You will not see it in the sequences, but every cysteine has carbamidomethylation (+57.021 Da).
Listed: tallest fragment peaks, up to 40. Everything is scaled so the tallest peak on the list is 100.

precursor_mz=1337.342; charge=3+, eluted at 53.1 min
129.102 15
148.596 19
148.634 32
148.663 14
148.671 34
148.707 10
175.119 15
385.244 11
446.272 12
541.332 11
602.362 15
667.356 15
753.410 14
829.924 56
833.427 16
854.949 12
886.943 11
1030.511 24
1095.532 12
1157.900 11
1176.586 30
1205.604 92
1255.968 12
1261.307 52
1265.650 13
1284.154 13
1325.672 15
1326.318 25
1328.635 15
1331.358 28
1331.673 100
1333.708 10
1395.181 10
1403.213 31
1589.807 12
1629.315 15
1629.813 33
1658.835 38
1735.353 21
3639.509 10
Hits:
  LN(deam)ALKPDNRIESEGGLIETWNPNNKPFQCAGVALSR [0.85]
Modifications: deamidation on N2; Elemental formula: C174H277N51O56S; Matched intensity: 70%; Bond coverage: 13 of 35; Species: Glycine max; Stretches of unproven order: L1-N2, A3-K5, P6-D7, N8-L16, I17-E18, T19-W20, P22-N24, P26-Q28, C29-A30, G31-V32, A33-S35
Annotated peaks: y1 175.119; y4 446.272; b5 541.332; y6 602.362; y12++ 667.356; b7 753.410; y15++ 829.924; y8 833.427; b16++ 854.949; y16++ 886.943; y18++ 1030.511; b21++ 1176.586; y11 1205.604; y34+++ 1261.307; prec-H2O+++ 1331.358; prec-NH3+++ 1331.673; y12 1333.708; b25++ 1403.213; y29++ 1629.315; y29++ isotope 1629.813; y15 1658.835; y31++ 1735.353

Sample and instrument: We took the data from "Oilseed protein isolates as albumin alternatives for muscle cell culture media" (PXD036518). Conditions of this sample: organism: Glycine max; material: soybean protein isolate; extract: alkaline extraction, acid precipitation, soluble at pH 7.2, ultrafiltration 3 kDa. Proteins were proteolysed with trypsin. Data were collected with HCD fragmentation on Orbitrap Exploris 480.